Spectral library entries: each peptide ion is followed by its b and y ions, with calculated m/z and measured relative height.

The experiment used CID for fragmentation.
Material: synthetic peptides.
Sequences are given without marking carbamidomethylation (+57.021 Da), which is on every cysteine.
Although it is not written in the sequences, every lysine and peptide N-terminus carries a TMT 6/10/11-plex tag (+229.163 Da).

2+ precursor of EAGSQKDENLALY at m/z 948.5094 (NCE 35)
359.213 [4] "b1+"
430.250 [2] "b2+"
487.271 [1] "b3+"
530.314 [3] "b6++"
574.303 [2] "b4+"
587.827 [40] "b7++"
652.348 [11] "b8++"
702.362 [2] "b5+"
709.370 [28] "b9++"
765.912 [64] "b10++"
801.430 [91] "b11++"
857.972 [100] "b12++"
1059.620 [2] "b6+"
1174.647 [6] "b7+"
1194.657 [2] "y8+"
1303.689 [1] "b8+"
1417.732 [1] "b9+"
1466.769 [2] "y11+"
1537.806 [4] "y12+"

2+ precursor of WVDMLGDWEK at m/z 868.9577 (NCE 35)
376.276 [31] "y1+"
416.250 [17] "b1+"
488.769 [2] "y6++"
505.318 [6] "y2+"
515.318 [11] "b2+"
630.345 [80] "b3+"
661.337 [2] "y9++"
691.398 [100] "y3+"
761.385 [27] "b4+"
806.425 [14] "y4+"
863.446 [1] "y5+"
874.469 [3] "b5+"
931.491 [4] "b6+"
976.530 [17] "y6+"
1046.518 [65] "b7+"
1107.571 [60] "y7+"
1222.598 [14] "y8+"
1232.597 [7] "b8+"
1321.666 [15] "y9+"
1361.640 [10] "b9+"

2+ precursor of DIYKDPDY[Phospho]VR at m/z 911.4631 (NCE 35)
345.197 [5] "b1+"
458.281 [2] "b2+"
517.217 [13] "y3+"
547.318 [2] "b5++"
621.345 [2] "b3+"
632.244 [4] "y4+"
653.358 [2] "b7++"
729.297 [85] "y5+"
739.368 [12] "y9++"
774.873 [2] "b8++"
824.407 [2] "b9++"
844.324 [5] "y6+"
978.602 [6] "b4+"
1093.629 [100] "b5+"
1190.682 [1] "b6+"
1201.582 [1] "y7+"
1305.709 [13] "b7+"
1364.645 [2] "y8+"
1477.729 [3] "y9+"
1647.807 [2] "b9+"